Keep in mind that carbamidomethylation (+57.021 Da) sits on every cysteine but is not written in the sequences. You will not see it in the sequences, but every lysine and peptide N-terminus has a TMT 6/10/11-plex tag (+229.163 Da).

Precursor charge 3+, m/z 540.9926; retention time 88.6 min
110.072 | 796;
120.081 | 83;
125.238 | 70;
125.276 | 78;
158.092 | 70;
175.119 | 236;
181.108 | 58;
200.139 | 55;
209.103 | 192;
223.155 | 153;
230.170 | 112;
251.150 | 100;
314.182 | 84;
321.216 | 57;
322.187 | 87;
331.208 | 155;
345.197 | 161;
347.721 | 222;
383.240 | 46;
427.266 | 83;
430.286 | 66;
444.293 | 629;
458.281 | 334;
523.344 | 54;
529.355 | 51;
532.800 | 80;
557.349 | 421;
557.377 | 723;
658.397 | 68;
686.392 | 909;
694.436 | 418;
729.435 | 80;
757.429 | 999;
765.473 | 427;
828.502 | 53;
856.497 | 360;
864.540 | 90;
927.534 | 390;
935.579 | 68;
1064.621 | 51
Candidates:
1. DLVEAVAHILGVR (confidence 0.99)
Modified residues: only the fixed ones
Elemental formula: C70[13C]4H126N19[15N]O20
Calculated mass: 1619.9562 Da
Explained intensity: 96%
Neutral mass: 1619.956 Da
Stretches of unproven order: G11-V12
Marked peaks:
110.072 | 796 [imm H];
120.081 | 83 [n/a];
125.238 | 70 [n/a];
125.276 | 78 [n/a];
158.092 | 70 [y1-NH3];
175.119 | 236 [y1];
181.108 | 58 [int AH-CO];
200.139 | 55 [n/a];
209.103 | 192 [int AH];
223.155 | 153 [int HI-CO];
230.170 | 112 [intact tag];
251.150 | 100 [int HI];
314.182 | 84 [y3-NH3];
321.216 | 57 [n/a];
322.187 | 87 [int AHI];
331.208 | 155 [y3];
345.197 | 161 [b1];
347.721 | 222 [y6++];
383.240 | 46 [y7++];
427.266 | 83 [y4-NH3];
430.286 | 66 [a2];
444.293 | 629 [y4];
458.281 | 334 [b2];
523.344 | 54 [n/a];
529.355 | 51 [a3];
532.800 | 80 [b8++];
557.349 | 421 [b3];
557.377 | 723 [y5];
658.397 | 68 [a4];
686.392 | 909 [b4];
694.436 | 418 [y6];
729.435 | 80 [a5];
757.429 | 999 [b5];
765.473 | 427 [y7];
828.502 | 53 [a6];
856.497 | 360 [b6];
864.540 | 90 [y8];
927.534 | 390 [b7];
935.579 | 68 [y9];
1064.621 | 51 [y10]

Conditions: This one is from Gadus morhua. The sample: material: liver. Protein digestion was performed with trypsin. MS2 spectra: HCD, acquired on Q Exactive.